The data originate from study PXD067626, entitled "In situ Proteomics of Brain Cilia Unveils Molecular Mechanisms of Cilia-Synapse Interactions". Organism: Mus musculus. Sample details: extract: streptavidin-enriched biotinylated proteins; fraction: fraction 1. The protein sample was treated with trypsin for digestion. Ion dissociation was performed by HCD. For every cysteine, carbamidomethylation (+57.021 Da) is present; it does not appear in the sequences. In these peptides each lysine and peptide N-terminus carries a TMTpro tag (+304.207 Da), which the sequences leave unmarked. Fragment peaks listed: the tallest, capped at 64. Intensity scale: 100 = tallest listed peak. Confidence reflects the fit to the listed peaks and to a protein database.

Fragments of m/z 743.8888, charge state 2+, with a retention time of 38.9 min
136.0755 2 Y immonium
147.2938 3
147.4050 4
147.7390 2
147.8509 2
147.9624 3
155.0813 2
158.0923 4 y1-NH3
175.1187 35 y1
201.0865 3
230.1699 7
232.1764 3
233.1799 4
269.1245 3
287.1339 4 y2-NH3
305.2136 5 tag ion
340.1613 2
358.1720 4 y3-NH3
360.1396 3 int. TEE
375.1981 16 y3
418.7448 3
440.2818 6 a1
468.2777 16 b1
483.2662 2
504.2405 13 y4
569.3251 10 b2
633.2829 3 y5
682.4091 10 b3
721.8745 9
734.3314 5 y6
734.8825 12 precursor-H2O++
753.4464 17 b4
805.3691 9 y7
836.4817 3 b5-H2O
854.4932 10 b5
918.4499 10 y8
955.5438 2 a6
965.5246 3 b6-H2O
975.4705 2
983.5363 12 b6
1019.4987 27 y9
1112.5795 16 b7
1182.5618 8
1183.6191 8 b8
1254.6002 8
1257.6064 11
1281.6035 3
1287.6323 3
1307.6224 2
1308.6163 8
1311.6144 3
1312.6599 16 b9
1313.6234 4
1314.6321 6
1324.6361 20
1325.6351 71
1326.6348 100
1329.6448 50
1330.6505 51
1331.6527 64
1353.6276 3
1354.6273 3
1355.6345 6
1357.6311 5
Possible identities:
1. YTLATEEAER (confidence 99%)
PTMs: only the fixed ones | Formula: C58[13C]7H104N14[15N]2O23 | Calculated mass: 1485.7636 Da | Matched intensity: 37% | Cleavages seen: 9 of 9 | Protein match: COP9 signalosome complex subunit 6 (Cops6, O88545) | Residues: 185-194 | Organism: Mus musculus | Precursor neutral mass: 1485.763 Da | Cleavage: one end was not made by the enzyme | Residues whose order the peaks leave open: none